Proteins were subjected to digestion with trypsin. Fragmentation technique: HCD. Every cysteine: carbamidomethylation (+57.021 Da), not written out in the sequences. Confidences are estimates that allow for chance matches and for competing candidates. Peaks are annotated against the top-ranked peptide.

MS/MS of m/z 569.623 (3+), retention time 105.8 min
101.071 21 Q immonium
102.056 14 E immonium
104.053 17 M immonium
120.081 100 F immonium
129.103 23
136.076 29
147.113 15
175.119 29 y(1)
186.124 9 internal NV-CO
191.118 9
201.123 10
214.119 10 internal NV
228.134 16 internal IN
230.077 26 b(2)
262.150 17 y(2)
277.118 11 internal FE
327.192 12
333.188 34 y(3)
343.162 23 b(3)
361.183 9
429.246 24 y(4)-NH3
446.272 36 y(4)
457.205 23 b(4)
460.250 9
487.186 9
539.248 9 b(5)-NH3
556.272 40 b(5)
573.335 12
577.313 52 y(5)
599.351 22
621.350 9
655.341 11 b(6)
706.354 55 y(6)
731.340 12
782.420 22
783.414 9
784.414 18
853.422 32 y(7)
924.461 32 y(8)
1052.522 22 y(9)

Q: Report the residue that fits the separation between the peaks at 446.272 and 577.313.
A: Delta = 131.041; match: methionine (M) (residue mass 131.040).

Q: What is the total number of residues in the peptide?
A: 15 amino acid residues.

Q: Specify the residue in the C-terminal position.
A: R (arginine).

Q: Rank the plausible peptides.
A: NDINVVQAFEMLASR
Confidence in the match: 99%

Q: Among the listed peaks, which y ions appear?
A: y1, y2, y3, y4, y5, y6, y7, y8 and y9.

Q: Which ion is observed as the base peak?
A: m/z 120.081 is assigned as F immonium, that is, the immonium ion of phenylalanine.